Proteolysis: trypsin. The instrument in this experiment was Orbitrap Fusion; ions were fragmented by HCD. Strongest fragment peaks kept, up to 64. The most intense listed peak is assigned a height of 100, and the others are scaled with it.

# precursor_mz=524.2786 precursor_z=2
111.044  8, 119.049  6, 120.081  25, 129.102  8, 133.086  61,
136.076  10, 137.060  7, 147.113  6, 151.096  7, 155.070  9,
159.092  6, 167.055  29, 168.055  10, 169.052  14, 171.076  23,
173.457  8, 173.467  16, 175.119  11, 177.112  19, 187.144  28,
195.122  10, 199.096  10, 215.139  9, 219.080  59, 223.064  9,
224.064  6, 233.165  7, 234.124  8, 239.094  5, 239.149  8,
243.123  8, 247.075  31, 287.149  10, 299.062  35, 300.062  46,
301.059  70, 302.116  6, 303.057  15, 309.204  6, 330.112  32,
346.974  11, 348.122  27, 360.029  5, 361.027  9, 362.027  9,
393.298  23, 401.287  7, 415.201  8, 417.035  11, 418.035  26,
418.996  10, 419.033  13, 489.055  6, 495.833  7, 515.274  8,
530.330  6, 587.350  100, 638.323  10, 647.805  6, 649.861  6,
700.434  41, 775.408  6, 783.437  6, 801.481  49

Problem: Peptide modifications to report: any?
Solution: No reportable modification.

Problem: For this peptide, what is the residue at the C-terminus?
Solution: R (arginine).

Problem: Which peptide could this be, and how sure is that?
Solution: DMTIGEILR [0.99]

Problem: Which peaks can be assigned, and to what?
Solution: [(587.350, "y5"), (219.080, "a2"), (801.481, "y7"), (700.434, "y6"), (330.112, "b3-H2O"), (247.075, "b2"), (348.122, "b3"), (175.119, "y1"), (515.274, "p-H2O++"), (401.287, "y3"), (530.330, "y4")]